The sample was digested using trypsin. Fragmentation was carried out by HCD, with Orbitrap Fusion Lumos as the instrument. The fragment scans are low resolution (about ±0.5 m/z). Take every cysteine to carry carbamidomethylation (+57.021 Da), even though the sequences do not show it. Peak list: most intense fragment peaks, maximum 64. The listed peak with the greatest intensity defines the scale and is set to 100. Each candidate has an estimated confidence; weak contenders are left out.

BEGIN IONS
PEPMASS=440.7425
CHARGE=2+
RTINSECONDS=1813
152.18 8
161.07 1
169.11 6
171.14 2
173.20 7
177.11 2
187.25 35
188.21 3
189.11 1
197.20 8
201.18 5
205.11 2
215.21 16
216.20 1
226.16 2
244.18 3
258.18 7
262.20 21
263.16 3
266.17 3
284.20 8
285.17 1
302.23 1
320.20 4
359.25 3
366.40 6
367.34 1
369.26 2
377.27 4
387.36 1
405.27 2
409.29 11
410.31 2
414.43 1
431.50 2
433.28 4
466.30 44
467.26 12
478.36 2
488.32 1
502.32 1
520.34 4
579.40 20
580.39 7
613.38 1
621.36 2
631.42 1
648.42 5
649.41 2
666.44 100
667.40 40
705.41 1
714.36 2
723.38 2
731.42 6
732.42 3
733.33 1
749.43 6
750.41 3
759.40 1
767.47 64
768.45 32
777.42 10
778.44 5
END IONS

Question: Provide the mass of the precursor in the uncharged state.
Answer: A neutral mass of 879.470 Da follows from (m/z − 1.00728) × 2.

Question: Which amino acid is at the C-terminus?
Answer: K = lysine.

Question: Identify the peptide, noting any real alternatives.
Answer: LTSLGFDK
How sure: secure
Also possible: none in contention

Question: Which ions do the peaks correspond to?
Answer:
| m/z | ion |
|---|---|
| 187.25 | a2 |
| 197.20 | b2-H2O |
| 215.21 | b2 |
| 244.18 | y2-H2O |
| 262.20 | y2 |
| 284.20 | b3-H2O |
| 409.29 | y3 |
| 410.31 | y3 13C |
| 466.30 | y4 |
| 467.26 | y4 13C |
| 579.40 | y5 |
| 580.39 | y5 13C |
| 648.42 | y6-H2O |
| 666.44 | y6 |
| 667.40 | y6 13C |
| 749.43 | y7-H2O |
| 767.47 | y7 |
| 768.45 | y7 13C |

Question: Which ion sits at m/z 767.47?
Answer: The ion y7 gives the peak at m/z 767.47; it corresponds to the last 7 residues (TSLGFDK), charge 1+.